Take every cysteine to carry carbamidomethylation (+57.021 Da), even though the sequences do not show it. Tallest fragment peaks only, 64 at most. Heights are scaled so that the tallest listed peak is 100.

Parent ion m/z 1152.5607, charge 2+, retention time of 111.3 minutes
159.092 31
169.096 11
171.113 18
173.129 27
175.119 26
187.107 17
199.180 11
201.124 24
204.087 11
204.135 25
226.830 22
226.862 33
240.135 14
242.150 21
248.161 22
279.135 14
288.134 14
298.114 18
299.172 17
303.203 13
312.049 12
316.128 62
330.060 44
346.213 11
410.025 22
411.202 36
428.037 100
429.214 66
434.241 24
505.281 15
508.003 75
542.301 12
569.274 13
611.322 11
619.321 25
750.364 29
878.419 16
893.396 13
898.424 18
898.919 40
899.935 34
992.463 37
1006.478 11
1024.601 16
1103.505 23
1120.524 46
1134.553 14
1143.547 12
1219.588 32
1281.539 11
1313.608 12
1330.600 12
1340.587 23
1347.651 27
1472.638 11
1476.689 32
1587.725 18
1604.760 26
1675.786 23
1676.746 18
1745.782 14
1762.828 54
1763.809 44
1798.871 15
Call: EWLISAQEQVQNQMNAWTK
Conf.: almost certain, 99%
Chemical formula: C101H154N28O32S
Calculated mass: 2303.1005 Da
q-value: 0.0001
Observed mass: 2303.107 Da
Order taken from the database: E1-W2, T18-K19
Labelled peaks:
159.09,imm. W
173.13,internal-IS-CO
201.12,internal-IS
248.16,y2
288.13,a2
298.11,b2-H2O
316.13,b2
411.20,b3-H2O
429.21,b3
434.24,y3
505.28,y4
542.30,b4
611.32,b5-H2O
619.32,y5
750.36,y6
878.42,y7
992.46,y8
1103.51,y9-NH3
1120.52,y9
1143.55,parent-H2O^2+
1219.59,y10
1347.65,y11
1476.69,y12
1587.73,y13-NH3
1604.76,y13
1675.79,y14
1745.78,y15-NH3
1762.83,y15

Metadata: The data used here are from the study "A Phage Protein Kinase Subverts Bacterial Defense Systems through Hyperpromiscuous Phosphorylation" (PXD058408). Derived from Escherichia coli. Conditions of this sample: material: cells. The proteins were cleaved with trypsin. Fragmentation used: HCD.